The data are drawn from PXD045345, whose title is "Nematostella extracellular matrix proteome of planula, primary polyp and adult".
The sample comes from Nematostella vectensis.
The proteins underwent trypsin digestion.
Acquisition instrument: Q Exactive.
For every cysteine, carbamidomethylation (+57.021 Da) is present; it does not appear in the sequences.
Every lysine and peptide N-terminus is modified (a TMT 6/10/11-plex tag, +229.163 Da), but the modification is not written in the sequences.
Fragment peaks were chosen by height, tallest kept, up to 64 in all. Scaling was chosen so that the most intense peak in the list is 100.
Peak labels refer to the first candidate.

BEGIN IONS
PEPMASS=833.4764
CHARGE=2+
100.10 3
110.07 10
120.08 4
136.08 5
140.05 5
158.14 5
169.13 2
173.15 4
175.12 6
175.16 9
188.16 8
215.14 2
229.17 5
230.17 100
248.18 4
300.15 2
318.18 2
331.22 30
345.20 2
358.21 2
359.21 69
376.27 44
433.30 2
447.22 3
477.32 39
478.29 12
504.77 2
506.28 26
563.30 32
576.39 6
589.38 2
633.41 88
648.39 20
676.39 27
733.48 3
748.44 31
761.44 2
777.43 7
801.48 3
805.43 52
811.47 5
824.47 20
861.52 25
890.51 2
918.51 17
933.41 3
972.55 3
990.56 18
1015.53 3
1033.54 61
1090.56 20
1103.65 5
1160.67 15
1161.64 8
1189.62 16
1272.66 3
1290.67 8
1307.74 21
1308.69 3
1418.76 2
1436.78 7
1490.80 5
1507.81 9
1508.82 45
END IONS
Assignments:
imm F	120.08
tag ion	230.17
internal GLE	300.15
internal FGL	318.18
a1	331.22
b1	359.21
y1	376.27
internal FGLE	447.22
y2	477.32
a2	478.29
b2	506.28
b3	563.30
y3	576.39
y4	633.41
a4	648.39
b4	676.39
y5	748.44
a5	777.43
b5	805.43
parent-H2O++	824.47
y6	861.52
a6	890.51
b6	918.51
y7-H2O	972.55
y7	990.56
b7-H2O	1015.53
b7	1033.54
b8	1090.56
y8	1103.65
y9	1160.67
a9	1161.64
b9	1189.62
b10-H2O	1272.66
b10	1290.67
y10	1307.74
Rank 1: EFGLEIDGVTK (0.99)
Mass error: -0.5 ppm; Explained intensity: 83%; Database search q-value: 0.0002; From protein: Laminin G domain-containing protein (NEMVEDRAFT_v1g245332, A7SHM6); Residues: 124-134; Organism: Nematostella vectensis